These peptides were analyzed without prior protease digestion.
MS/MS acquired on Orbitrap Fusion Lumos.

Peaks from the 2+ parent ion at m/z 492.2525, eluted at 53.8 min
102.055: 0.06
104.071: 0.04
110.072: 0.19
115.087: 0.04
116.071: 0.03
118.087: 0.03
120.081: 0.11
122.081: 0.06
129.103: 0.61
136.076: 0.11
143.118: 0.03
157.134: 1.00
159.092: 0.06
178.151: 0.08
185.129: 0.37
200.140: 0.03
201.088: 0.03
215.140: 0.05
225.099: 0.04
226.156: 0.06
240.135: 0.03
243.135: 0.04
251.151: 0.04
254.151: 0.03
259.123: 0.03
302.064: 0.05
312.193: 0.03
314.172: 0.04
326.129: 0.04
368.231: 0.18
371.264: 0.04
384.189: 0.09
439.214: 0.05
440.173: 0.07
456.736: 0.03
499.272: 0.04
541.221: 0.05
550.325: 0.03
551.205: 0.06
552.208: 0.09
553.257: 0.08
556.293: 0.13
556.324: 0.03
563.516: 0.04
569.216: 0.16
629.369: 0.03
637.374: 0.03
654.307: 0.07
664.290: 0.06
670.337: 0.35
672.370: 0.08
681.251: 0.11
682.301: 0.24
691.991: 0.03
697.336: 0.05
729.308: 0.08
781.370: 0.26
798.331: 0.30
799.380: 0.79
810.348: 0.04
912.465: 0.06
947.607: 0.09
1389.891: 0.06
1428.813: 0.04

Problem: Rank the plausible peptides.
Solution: ALENGMHLV
Assignment confidence: almost certain, 99%
Competing matches: -

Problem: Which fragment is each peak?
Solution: imm. E at 102.055, imm. H at 110.072, y1 at 118.087, a2 at 157.134, b2 at 185.129, internal LE-CO at 215.140, internal LE at 243.135, internal HL at 251.151, b3 at 314.172, internal GMH at 326.129, y3 at 368.231, internal GMHL at 439.214, internal NGMH at 440.173, y8++ at 456.736, y4 at 499.272, y5 at 556.293, y6 at 670.337, y7-H2O at 781.370, y7 at 799.380, y8 at 912.465

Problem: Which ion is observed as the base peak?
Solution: You are looking at a2 at m/z 157.134, which corresponds to the first 2 residues (AL), charge 1+, minus CO.

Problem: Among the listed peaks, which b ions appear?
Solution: b2 and b3.

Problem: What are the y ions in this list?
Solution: y1, y3, y4, y5, y6, y7 and y8.